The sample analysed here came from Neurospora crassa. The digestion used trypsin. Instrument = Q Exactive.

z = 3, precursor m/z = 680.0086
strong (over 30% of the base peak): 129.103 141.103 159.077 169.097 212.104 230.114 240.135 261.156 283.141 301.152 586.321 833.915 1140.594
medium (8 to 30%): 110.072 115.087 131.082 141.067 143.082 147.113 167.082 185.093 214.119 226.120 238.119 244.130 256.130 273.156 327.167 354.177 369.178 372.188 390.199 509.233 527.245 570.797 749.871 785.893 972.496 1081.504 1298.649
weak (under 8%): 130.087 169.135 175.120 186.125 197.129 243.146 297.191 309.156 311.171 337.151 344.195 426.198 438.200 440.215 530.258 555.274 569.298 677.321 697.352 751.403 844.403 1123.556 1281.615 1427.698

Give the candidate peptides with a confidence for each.
ASAAAPAAEGTPAKEEPVENK [99%]

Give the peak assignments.
212.104 = b3-H2O, 230.114 = b3, 169.097 = int(AP), 129.103 = y1-H2O, 240.135 = int(AAP), 586.321 = y5, 301.152 = b4, 1140.594 = y10, 261.156 = y2, 283.141 = b4-H2O, 141.103 = int(AP-CO), 159.077 = b2, 833.915 = y16++, 256.130 = int(GTP), 372.188 = b5, 131.082 = y2++, 327.167 = int(GTPA), 143.082 = int(AA), 369.178 = int(PAAE), 141.067 = b2-H2O, 354.177 = b5-H2O, 749.871 = y14++, 273.156 = a4, 238.119 = int(GTP-H2O), 390.199 = y3, 115.087 = int(AA-CO), 147.113 = y1, 1298.649 = y12, 527.245 = int(PAAEGT), 570.797 = y10++, 244.130 = y2-NH3, 214.119 = int(AAA), 972.496 = y8, 555.274 = int(PAKEE), 297.191 = int(PAK), 130.087 = y1-NH3, 844.403 = y7, 697.352 = y6-H2O, 1123.556 = y10-NH3, 426.198 = int(PAAEG), 569.298 = y5-NH3, 344.195 = a5, 311.171 = int(AAAP), 440.215 = int(PVEN), 1281.615 = y12-NH3, 169.135 = int(PV-CO), 197.129 = int(PV), 1427.698 = y13, 243.146 = y2-H2O

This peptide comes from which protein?
Mitochondrial intermembrane space import and assembly protein 40 (mia-40, Q7S3S2), residues 256 to 276.

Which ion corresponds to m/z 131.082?
For m/z 131.082, the assignment is y2++: the last 2 residues (NK), charge 2+.

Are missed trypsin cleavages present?
After K14; 1 in total.

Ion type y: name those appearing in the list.
y1, y2, y3, y5, y7, y8, y10, y12, y13, y14 and y16.